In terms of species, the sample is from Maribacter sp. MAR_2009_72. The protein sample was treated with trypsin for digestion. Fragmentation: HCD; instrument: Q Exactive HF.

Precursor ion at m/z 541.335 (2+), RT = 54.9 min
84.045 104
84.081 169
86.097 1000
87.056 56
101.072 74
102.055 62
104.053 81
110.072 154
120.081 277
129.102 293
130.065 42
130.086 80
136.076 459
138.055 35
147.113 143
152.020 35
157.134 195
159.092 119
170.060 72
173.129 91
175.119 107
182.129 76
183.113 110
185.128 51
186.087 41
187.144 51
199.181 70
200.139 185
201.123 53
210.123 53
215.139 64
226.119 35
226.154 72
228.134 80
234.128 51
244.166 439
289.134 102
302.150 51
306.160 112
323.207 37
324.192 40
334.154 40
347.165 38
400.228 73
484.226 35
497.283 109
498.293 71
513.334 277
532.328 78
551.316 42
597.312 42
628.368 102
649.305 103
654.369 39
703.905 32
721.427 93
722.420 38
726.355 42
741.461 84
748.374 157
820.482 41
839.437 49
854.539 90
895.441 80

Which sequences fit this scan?
  QVLIDLGVPK [0.99]

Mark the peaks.
86.097 is imm. L/I, 244.166 is y2, 129.102 is y1-H2O, 513.334 is y5, 200.139 is a2, 84.081 is imm. K-NH3, 147.113 is y1, 84.045 is imm. Q-NH3, 628.368 is y6, 721.427 is b7-H2O, 854.539 is y8, 741.461 is y7, 228.134 is b2, 130.086 is y1-NH3, 532.328 is precursor-H2O++, 101.072 is a1, 226.154 is y2-H2O, 210.123 is b2-H2O, 551.316 is b5-H2O, 324.192 is b3-NH3, 323.207 is b3-H2O